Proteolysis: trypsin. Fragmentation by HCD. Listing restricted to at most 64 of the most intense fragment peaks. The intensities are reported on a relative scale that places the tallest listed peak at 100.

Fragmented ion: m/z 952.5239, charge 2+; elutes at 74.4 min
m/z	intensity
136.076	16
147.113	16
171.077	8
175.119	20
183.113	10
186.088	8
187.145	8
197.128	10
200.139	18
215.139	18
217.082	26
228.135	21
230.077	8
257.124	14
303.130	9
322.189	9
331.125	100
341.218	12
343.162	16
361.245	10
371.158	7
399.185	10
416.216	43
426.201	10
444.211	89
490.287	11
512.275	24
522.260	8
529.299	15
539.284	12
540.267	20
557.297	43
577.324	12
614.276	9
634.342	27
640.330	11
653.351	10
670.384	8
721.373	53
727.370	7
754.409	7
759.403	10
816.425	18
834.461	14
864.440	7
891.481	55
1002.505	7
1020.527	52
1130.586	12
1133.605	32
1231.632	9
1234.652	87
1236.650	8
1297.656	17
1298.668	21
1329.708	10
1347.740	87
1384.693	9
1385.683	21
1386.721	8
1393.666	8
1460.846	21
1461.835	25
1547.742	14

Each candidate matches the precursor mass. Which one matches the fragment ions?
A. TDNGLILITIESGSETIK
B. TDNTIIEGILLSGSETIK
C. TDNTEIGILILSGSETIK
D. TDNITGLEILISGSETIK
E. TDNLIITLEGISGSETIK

(E)
Per candidate, the matched b and y ions number 8 for A, 9 for B, 9 for C, 11 for D and 17 for E.

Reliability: 0.90
Marked peaks: [(331.125, "b3"), (444.211, "b4"), (1347.740, "y13"), (1234.652, "y12"), (891.481, "y9"), (721.373, "y7"), (1020.527, "y10"), (557.297, "b5"), (416.216, "a4"), (1133.605, "y11"), (634.342, "y6"), (217.082, "b2"), (228.135, "int(NL)"), (540.267, "b5-NH3"), (215.139, "int(IT)"), (200.139, "int(NL-CO)"), (343.162, "int(DNL)"), (147.113, "y1"), (529.299, "a5"), (834.461, "y8"), (341.218, "int(NLI)"), (539.284, "b5-H2O"), (577.324, "y5"), (490.287, "y4"), (426.201, "b4-H2O"), (197.128, "int(IT-H2O)"), (361.245, "y3"), (653.351, "b6-NH3"), (303.130, "a3"), (230.077, "int(DN)"), (670.384, "b6"), (187.145, "int(IT-CO)"), (754.409, "b7-NH3"), (1002.505, "y10-H2O")]